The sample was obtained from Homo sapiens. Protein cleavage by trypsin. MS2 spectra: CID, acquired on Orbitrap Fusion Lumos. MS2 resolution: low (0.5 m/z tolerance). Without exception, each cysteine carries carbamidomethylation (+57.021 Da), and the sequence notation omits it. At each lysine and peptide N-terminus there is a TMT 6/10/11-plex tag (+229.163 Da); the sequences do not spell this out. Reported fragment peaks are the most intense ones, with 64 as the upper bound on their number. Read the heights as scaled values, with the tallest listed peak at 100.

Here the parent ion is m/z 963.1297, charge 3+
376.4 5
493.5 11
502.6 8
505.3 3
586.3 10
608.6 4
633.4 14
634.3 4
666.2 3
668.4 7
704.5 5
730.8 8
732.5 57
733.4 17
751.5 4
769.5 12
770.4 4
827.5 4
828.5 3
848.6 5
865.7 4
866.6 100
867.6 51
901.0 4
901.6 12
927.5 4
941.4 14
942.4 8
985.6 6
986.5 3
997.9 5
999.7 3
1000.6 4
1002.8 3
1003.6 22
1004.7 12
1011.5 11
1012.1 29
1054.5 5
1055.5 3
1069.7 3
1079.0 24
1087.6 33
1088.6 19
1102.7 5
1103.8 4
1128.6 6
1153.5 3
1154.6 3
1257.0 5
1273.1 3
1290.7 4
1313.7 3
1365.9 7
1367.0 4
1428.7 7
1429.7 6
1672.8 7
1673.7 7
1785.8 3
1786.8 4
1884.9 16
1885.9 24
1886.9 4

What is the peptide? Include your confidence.
1. NCEVPEEPEDEDLVHPTYEK: near certain, 99%

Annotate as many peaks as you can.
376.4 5 y1
493.5 11 y6-H2O^2
502.6 8 y6^2
505.3 3 y2
586.3 10 ?
608.6 4 y8^2
633.4 14 b3
634.3 4 b3 13C
666.2 3 ?
668.4 7 y3
704.5 5 a4
730.8 8 y10^2
732.5 57 b4
733.4 17 b4 13C
751.5 4 y4-H2O
769.5 12 y4
770.4 4 ?
827.5 4 ?
828.5 3 ?
848.6 5 y5-H2O
865.7 4 ?
866.6 100 y5
867.6 51 y5 13C
901.0 4 y13^2
901.6 12 ?
927.5 4 ?
941.4 14 b6-NH3
942.4 8 b6-NH3 13C
985.6 6 y6-H2O
986.5 3 y6-H2O 13C
997.9 5 ?
999.7 3 ?
1000.6 4 ?
1002.8 3 ?
1003.6 22 y6
1004.7 12 y6 13C
1011.5 11 b15^2
1012.1 29 ?
1054.5 5 ?
1055.5 3 ?
1069.7 3 ?
1079.0 24 y16^2
1087.6 33 b7
1088.6 19 b7 13C
1102.7 5 y7
1103.8 4 y7 13C
1128.6 6 ?
1153.5 3 ?
1154.6 3 ?
1257.0 5 ?
1273.1 3 ?
1290.7 4 ?
1313.7 3 b9
1365.9 7 ?
1367.0 4 ?
1428.7 7 b10
1429.7 6 b10 13C
1672.8 7 b12
1673.7 7 b12 13C
1785.8 3 b13
1786.8 4 ?
1884.9 16 b14
1885.9 24 ?
1886.9 4 ?